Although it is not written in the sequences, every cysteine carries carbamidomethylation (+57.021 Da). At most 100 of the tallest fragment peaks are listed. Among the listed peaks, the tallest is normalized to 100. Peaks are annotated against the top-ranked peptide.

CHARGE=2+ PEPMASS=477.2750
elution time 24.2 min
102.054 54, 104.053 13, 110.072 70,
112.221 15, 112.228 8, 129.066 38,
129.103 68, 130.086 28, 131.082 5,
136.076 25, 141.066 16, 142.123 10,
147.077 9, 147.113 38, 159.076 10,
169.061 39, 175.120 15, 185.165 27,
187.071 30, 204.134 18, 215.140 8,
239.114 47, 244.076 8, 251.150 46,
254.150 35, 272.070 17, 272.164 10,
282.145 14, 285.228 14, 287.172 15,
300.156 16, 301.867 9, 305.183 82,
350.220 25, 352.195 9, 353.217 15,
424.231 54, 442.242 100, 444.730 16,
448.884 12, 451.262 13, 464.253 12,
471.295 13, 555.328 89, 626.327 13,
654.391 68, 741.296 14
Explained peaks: 147.113 [y(1) +K] | 204.134 [y(2) +G] | 305.183 [y(3) +T] | 442.242 [y(4) +H] | 555.328 [y(5) +I] | 654.391 [y(6) +V] | 187.071 [b(2) +EG] | 300.156 [b(3) +I] | 129.103 [y(1)-H2O] | 130.086 [y(1)-NH3] | 287.172 [y(3)-H2O] | 424.231 [y(4)-H2O] | 169.061 [b(2)-H2O] | 282.145 [b(3)-H2O] | 102.054 [a(1)] | 159.076 [a(2)] | 272.164 [a(3)] | 239.114 [internal-HT] | 251.150 [internal-IH] | 350.220 [internal-VIH] | 352.195 [internal-IHT] | 110.072 [H immonium]
What it could be: {"EGIVIHTGK": "99%"}
PTMs: none | Chemical formula: C42H72N12O13 | Monoisotopic mass: 952.5342 Da | Mass error: +1.3 ppm | Share of listed intensity explained: 71% | Bond coverage: 7 of 8 | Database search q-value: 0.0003 | Measured neutral mass: 952.535 Da | Order taken from the database: E1-G2

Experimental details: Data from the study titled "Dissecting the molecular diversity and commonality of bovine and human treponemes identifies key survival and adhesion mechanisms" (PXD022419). The proteins underwent trypsin digestion. The peptides were measured on Q Exactive.